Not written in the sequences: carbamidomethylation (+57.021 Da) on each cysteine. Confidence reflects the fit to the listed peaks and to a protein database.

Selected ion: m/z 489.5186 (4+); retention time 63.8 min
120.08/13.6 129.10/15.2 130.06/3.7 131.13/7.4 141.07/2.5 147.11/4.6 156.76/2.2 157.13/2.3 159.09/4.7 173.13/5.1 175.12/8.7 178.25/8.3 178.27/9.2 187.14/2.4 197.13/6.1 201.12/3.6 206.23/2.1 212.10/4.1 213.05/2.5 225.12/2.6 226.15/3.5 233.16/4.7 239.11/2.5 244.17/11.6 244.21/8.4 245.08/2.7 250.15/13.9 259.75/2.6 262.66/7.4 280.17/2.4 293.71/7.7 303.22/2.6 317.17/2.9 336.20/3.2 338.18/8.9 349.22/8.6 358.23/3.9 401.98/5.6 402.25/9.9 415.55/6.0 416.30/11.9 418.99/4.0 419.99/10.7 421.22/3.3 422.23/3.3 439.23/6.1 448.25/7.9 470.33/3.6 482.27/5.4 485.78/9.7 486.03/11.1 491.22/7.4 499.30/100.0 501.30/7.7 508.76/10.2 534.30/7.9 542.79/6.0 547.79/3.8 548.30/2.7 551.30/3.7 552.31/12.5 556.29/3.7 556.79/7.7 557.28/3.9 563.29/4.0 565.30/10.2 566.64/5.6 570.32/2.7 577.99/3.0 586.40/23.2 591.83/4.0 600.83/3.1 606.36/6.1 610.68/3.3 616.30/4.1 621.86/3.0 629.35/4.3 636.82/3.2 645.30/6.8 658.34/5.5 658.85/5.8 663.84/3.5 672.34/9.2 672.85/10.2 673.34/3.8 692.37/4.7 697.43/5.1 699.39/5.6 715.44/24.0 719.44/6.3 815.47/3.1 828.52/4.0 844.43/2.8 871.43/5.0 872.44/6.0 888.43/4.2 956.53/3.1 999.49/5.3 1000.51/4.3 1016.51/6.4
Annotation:
499.30,y4
250.15,y4^2+
120.08,immonium F
552.31,b5
672.85,b12^2+ M+1
402.25,y3
672.34,b12^2+
338.18,b3
175.12,y1
534.30,b5-H2O
439.23,b4
699.39,b6
482.27,y4-NH3
173.13,a2
871.43,b8
201.12,b2
422.23,y7^2+
421.22,b4-H2O
636.82,b11^2+
956.53,y8
Proposed peptides: {"SLHTLFGDKLCAIPNLR": "confident, 99%"}
Species: Mus musculus

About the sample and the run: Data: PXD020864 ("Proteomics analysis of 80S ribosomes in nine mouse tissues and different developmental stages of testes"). Material from Mus musculus was analysed. Conditions of this sample: material: kidney; time: adult; extract: 80S ribosome (monosome) proteins. Protease: trypsin. Peptides were fragmented with HCD and the spectra were recorded on Orbitrap Fusion Lumos.